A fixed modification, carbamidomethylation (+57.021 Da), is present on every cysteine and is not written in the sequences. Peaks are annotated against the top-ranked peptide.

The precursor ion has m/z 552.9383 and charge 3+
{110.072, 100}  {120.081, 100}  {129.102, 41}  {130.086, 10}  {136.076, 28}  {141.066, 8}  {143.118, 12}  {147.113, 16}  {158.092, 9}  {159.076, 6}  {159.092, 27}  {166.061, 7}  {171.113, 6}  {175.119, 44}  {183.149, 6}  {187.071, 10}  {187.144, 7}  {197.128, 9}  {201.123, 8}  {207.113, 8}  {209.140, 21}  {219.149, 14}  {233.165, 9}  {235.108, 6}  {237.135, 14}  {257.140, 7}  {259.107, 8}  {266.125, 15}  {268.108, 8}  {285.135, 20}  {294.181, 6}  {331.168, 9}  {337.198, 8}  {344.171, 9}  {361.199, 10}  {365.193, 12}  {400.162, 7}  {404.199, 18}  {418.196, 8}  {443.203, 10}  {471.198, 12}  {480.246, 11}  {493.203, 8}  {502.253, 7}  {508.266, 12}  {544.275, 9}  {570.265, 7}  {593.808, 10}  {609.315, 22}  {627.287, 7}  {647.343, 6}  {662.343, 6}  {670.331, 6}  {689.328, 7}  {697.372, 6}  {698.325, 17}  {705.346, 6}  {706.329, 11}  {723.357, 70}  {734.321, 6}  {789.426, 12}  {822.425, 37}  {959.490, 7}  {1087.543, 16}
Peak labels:
| m/z | ion |
|---|---|
| 175.12 | y1 +R |
| 361.20 | y2 +W |
| 508.27 | y3 +F |
| 609.32 | y4 +T |
| 723.36 | y5 +N |
| 822.43 | y6 +V |
| 959.49 | y7 +H |
| 480.25 | y7 2+ |
| 1087.54 | y9 +GA |
| 544.28 | y9 2+ |
| 593.81 | y10 2+ +V |
| 662.34 | y11 2+ +H |
| 187.07 | b2 +AD |
| 471.20 | b4 +FH |
| 570.27 | b5 +V |
| 627.29 | b6 +G |
| 698.33 | b7 +A |
| 418.20 | b8 2+ +H |
| 158.09 | y1-NH3 |
| 344.17 | y2-NH3 |
| 705.35 | y5-H2O |
| 706.33 | y5-NH3 |
| 159.08 | a2 |
| 443.20 | a4 |
| 670.33 | a7 |
| 209.14 | internal HV-CO |
| 237.14 | internal HV |
| 257.14 | internal FH-CO |
| 266.13 | internal GAH |
| 285.14 | internal FH |
| 365.19 | internal HVGA |
| 400.16 | internal DFH |
| 110.07 | imm(H) |
| 120.08 | imm(F) |
| 159.09 | imm(W) |
Best match: ADFHVGAHVNTFWR
P(correct): 0.99
Also possible: none
PTMs: none
Calculated monoisotopic mass: 1655.7957 Da
Cleavages seen: 12 of 13
Neutral mass: 1655.793 Da

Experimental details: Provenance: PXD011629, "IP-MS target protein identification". Sample conditions: material: SDS-PAGE gel band of immunoprecipitate; treatment: immunoprecipitation with monoclonal antibody; extract: antibody pull-down, in-gel digest. The peptides come from proteins digested with trypsin. Fragmentation | HCD.